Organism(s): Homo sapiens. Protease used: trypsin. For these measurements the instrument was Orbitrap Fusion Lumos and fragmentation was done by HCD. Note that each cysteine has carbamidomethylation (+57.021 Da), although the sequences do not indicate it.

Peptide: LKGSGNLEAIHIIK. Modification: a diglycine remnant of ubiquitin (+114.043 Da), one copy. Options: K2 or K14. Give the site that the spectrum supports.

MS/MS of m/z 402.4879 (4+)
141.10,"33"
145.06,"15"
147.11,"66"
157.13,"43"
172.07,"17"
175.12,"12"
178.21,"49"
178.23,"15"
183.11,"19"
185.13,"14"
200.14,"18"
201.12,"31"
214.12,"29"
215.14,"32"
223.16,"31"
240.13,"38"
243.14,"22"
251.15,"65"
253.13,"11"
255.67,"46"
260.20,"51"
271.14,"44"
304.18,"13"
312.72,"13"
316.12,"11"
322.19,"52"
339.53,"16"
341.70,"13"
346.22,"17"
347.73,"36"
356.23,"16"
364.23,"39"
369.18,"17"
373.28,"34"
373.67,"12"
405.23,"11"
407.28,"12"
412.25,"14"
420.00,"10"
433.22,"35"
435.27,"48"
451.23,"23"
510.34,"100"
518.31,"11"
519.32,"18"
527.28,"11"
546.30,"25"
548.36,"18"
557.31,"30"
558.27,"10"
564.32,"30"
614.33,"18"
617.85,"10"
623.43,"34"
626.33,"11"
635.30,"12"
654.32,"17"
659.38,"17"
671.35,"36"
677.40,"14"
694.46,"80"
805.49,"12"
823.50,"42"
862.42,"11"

Localized to K2: LK(gg)GSGNLEAIHIIK. Judged by y1 at 147.11, y4 at 510.34 and y6 at 694.46, the fit is to K2 and not to K14.

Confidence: 99%
Peak annotations: [(147.11, "y1"), (255.67, "y4²⁺"), (260.20, "y2"), (316.12, "internal GSGN"), (322.19, "internal AIH"), (347.73, "y6²⁺"), (356.23, "b2"), (364.23, "internal IHI"), (373.28, "y3"), (412.25, "y7²⁺"), (435.27, "internal AIHI"), (451.23, "internal EAIH"), (510.34, "y4"), (557.31, "b5"), (617.85, "y12-NH3²⁺"), (623.43, "y5"), (654.32, "b6-NH3"), (671.35, "b6"), (694.46, "y6"), (805.49, "y7-H2O"), (823.50, "y7")]